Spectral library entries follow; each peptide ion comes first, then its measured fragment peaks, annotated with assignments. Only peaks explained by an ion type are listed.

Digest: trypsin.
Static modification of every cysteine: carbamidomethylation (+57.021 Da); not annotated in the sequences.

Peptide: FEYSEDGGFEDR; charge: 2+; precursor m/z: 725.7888
> 249.120 (8) "a2"
> 277.112 (28) "b2"
> 389.128 (6) "int. SEDG"
> 419.181 (11) "y3"
> 440.180 (15) "b3"
> 497.193 (5) "y9-H2O 2+"
> 506.195 (5) "y9 2+"
> 527.208 (16) "b4"
> 579.225 (6) "y10-NH3 2+"
> 587.732 (43) "y10 2+"
> 623.274 (10) "y5"
> 656.253 (7) "b5"
> 680.295 (57) "y6"
> 771.284 (12) "b6"
> 795.325 (49) "y7"
> 924.362 (37) "y8"
> 1011.401 (69) "y9"
> 1174.460 (13) "y10"
> 1175.469 (15) "y10 M+1"
> 1450.571 (100) "precursor"
Certainty: 0.99

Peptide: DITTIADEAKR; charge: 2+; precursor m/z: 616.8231
> 201.121 (2) "a2"
> 229.114 (4) "b2"
> 298.171 (2) "int. ITT-H2O"
> 300.151 (1) "int. IAD"
> 312.152 (10) "b3-H2O"
> 316.186 (1) "int. ITT"
> 330.160 (17) "b3"
> 374.247 (10) "y3"
> 413.197 (26) "b4-H2O"
> 431.209 (8) "b4"
> 493.763 (3) "y9-H2O 2+"
> 516.295 (2) "a5"
> 526.281 (13) "b5-H2O"
> 544.292 (2) "b5"
> 597.327 (3) "b6-H2O"
> 601.278 (1) "y5-NH3"
> 607.819 (5) "precursor-H2O 2+"
> 608.319 (8) "precursor-NH3 2+"
> 672.325 (2) "y6-NH3"
> 689.354 (86) "y6"
> 730.362 (2) "b7"
> 785.413 (2) "y7-NH3"
> 802.438 (42) "y7"
> 903.482 (41) "y8"
> 1004.530 (63) "y9"
> 1232.637 (100) "precursor"
Certainty: 0.99

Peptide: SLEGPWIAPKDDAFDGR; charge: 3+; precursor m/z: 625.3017
> 201.121 (2) "b2"
> 330.160 (2) "b3"
> 347.166 (2) "y3"
> 387.181 (3) "b4"
> 397.223 (2) "int. PWI"
> 456.204 (2) "int. PKDD"
> 462.203 (1) "y8 2+"
> 510.739 (5) "y9 2+"
> 515.584 (1) "y14 3+"
> 546.257 (9) "y10 2+"
> 558.597 (2) "y15 3+"
> 565.267 (6) "y5"
> 596.294 (4) "y16 3+"
> 619.634 (6) "precursor-NH3 3+"
> 765.384 (2) "b7-H2O"
> 795.312 (2) "y7"
> 828.390 (13) "y15-H2O 2+"
> 1020.475 (7) "y9"
> 1091.505 (22) "y10"
> 1204.584 (8) "y11"
> 1487.716 (21) "y13"
> 1544.742 (59) "y14"
> 1673.785 (100) "y15"
> 1873.891 (16) "precursor"
Certainty: 0.99

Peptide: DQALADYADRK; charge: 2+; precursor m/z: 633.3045
> 227.060 (2) "b2-NH3"
> 300.154 (1) "int. LAD"
> 303.206 (5) "y2"
> 315.124 (20) "b3"
> 400.219 (2) "y3-H2O"
> 419.699 (2) "y7 2+"
> 428.205 (4) "b4"
> 472.247 (2) "y4-NH3"
> 489.273 (8) "y4"
> 560.249 (1) "b10 2+"
> 566.790 (3) "y10-H2O 2+"
> 567.275 (5) "y10-NH3 2+"
> 614.273 (3) "b6"
> 624.788 (3) "precursor-NH3 2+"
> 652.338 (10) "y5"
> 750.353 (2) "y6-NH3"
> 767.366 (15) "y6"
> 838.401 (37) "y7"
> 934.449 (1) "y8-NH3"
> 951.493 (15) "y8"
> 1022.523 (23) "y9"
> 1150.573 (8) "y10"
> 1265.605 (100) "precursor"
Certainty: 0.99